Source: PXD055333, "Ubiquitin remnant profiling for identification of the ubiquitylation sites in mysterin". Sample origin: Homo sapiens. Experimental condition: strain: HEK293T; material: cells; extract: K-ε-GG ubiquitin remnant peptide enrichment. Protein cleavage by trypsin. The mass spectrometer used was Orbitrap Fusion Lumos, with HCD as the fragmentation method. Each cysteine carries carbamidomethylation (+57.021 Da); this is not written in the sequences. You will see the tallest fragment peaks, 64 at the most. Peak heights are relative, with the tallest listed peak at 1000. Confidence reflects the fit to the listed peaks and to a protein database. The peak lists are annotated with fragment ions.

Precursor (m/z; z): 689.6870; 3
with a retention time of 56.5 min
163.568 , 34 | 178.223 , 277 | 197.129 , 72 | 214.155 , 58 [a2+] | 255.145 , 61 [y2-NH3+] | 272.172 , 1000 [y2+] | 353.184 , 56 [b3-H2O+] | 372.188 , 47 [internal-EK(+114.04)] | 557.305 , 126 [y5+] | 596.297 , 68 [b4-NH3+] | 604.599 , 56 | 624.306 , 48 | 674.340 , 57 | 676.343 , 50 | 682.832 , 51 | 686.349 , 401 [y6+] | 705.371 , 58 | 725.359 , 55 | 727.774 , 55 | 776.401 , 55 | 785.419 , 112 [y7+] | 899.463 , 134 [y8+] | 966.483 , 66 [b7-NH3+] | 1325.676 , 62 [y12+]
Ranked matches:
* QLEK(+114.04)ELQGQNVEAVDPR: 0.90
Mass error: -0.0 ppm; Backbone bonds with an ion: 6 of 16; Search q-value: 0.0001; Protein: Ankyrin repeat domain-containing protein 13A (ANKRD13A, Q8IZ07); Residues: 24-40; Residues the ladder does not order: Q1-E5, L6-Q9, A13-D15, P16-R17